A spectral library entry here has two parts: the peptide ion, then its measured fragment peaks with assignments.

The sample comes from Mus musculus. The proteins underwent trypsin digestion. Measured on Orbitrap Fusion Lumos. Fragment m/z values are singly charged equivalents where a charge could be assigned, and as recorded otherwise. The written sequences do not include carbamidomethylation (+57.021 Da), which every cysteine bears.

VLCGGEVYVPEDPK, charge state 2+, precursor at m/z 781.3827
131.12 0.02
133.04 0.14 (imm. C(cam))
136.08 0.02 (imm. Y)
147.11 0.04 (y1)
159.09 0.01
173.13 0.01
175.12 0.03
178.05 0.04
183.11 0.01
185.16 0.24 (a2)
190.06 0.02 (internal-CG-CO)
197.13 0.02 (internal-VP)
201.12 0.02
213.16 0.10 (b2)
218.06 0.05 (internal-CG)
226.16 0.06 (y2-H2O)
240.13 0.02
242.15 0.03
244.17 0.49 (y2)
246.13 0.01 (internal-LC-CO)
270.15 0.01
274.12 0.04 (internal-LC)
275.08 0.06 (internal-CGG)
277.16 0.02
315.17 0.02
339.21 0.01
342.13 0.18 (internal-PED)
343.16 0.03 (internal-GGEV)
359.19 0.07 (y3)
372.10 0.02
373.08 0.02
373.19 0.05 (b3)
374.15 0.01
376.23 0.02
390.11 0.24
390.16 0.01
392.18 0.02 (internal-EVY)
414.24 0.01
441.20 0.05 (internal-VPED)
442.23 0.01
471.16 0.01
475.20 0.06
478.23 0.02
485.18 0.02
486.17 0.01
488.23 0.02 (y4)
489.18 0.02
503.19 0.11
506.23 0.04
508.15 0.02
535.16 0.02
548.28 0.02
549.26 0.02
557.24 0.05
567.28 0.04 (y5-H2O)
577.30 0.03
584.25 0.02
585.29 1.00 (y5)
602.26 0.08
604.26 0.02
605.29 0.08
621.24 0.03
623.78 0.02
638.26 0.02
648.25 0.02
652.24 0.03
666.26 0.07
670.32 0.02
684.36 0.15 (y6)
687.35 0.02 (a7)
715.34 0.03 (b7)
717.34 0.01
720.31 0.02
724.34 0.01
737.33 0.05
747.32 0.03
763.38 0.01
765.32 0.12
772.37 0.02 (precursor-H2O++)
779.34 0.02
847.42 0.26 (y7)
850.41 0.01 (a8)
864.40 0.02
878.41 0.04 (b8)
889.41 0.02
944.48 0.02
960.50 0.10
971.99 0.02
977.48 0.02 (b9)
992.50 0.02
1045.52 0.02
1058.52 0.01
1075.53 0.04 (y9)
1106.44 0.03
1132.55 0.07 (y10)
1189.57 0.22 (y11)
1218.56 0.01
1292.75 0.02
1332.57 0.01 (y12-NH3)
1349.60 0.11 (y12)
Estimated probability: 99%

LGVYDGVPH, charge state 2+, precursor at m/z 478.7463
110.07 0.04 (imm. H)
120.08 0.02
129.10 0.10 (internal-GV-CO)
130.09 0.01
136.08 0.13 (imm. Y)
143.12 0.06 (a2)
147.11 0.01
155.12 0.02
156.08 0.18 (y1)
157.10 0.02 (internal-GV)
166.06 0.01
169.13 0.06 (internal-VP-CO)
171.11 0.15 (b2)
175.12 0.05
183.11 0.03
187.14 0.11
191.13 0.01
197.13 0.02 (internal-VP)
201.12 0.02
210.03 0.02
214.12 0.01
215.14 0.03
217.14 0.02
225.16 0.03
235.12 0.39 (y2-H2O)
235.14 0.05
242.19 0.02 (a3)
244.13 0.01
253.13 1.00 (y2)
266.15 0.02
270.18 0.04 (b3)
272.13 0.01
272.17 0.17
279.10 0.04 (internal-YD)
282.18 0.01
311.17 0.02
336.12 0.05 (internal-YDG)
344.16 0.01 (y6++)
354.17 0.01
389.18 0.01
402.25 0.03
407.19 0.03
409.22 0.06 (y4)
435.19 0.02 (internal-GVYD)
524.25 0.08 (y5)
531.29 0.02
547.32 0.02
573.30 0.02
575.31 0.02
602.33 0.07
646.39 0.01
674.38 0.03
686.32 0.02
687.31 0.11 (y6)
690.38 0.01
712.36 0.02
743.40 0.06
758.40 0.01
760.43 0.09
829.43 0.02
843.40 0.04 (y8)
859.49 0.02
Estimated probability: 99%